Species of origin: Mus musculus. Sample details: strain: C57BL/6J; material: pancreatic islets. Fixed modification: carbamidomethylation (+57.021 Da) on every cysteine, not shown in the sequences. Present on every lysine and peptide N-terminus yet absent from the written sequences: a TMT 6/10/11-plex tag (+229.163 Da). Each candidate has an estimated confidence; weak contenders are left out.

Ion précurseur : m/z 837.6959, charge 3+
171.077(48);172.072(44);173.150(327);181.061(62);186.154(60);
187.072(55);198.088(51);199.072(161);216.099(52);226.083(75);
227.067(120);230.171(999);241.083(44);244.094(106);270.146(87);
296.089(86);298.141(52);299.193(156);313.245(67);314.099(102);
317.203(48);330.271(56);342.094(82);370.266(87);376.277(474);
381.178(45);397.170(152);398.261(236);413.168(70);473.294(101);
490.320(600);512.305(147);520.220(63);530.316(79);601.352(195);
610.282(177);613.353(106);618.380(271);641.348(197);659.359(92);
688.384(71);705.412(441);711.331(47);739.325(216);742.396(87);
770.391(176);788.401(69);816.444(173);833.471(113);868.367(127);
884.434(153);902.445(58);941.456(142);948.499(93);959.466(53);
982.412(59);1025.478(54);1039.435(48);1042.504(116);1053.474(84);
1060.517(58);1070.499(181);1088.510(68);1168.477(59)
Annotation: {"tag ion": 230.171, "y(2)": 490.320, "y(1)": 376.277, "y(4)": 705.412, "y(3)": 618.380, "b(2)-H3PO4": 398.261, "b(4)": 739.325, "b(4)-H3PO4": 641.348, "y(3)-NH3": 601.352, "b(8)-H3PO4": 1070.499, "b(3)": 610.282, "b(5)-H3PO4": 770.391, "y(5)-NH3": 816.444, "b(6)-H3PO4": 884.434, "b(1)": 397.170, "b(3)-H3PO4": 512.305, "b(7)-H3PO4": 941.456, "b(5)": 868.367, "y(5)": 833.471, "int NE": 244.094, "y(2)-NH3": 473.294, "y(6)": 948.499, "int NE-H2O": 226.083, "y(4)-NH3": 688.384, "b(8)": 1168.477, "b(6)": 982.412, "y(7)-NH3": 1060.517, "int GE": 187.072, "int QS": 216.099, "int QS-H2O": 198.088, "b(7)": 1039.435, "a(4)": 711.331, "int NG": 172.072}
Rank 1: S(+79.97)VNEENGEVS(+79.97)EDQSQNK, 99%
Modified residues: phosphorylation on S1 and phosphorylation on S10
Theoretical neutral mass: 2510.0617 Da
Share of listed intensity explained: 69%
Source protein: Serine/threonine-protein kinase PRP4 homolog (Prp4k, Q61136)
Residues: 24-40
Taxon: Mus musculus
Observed mass: 2510.066 Da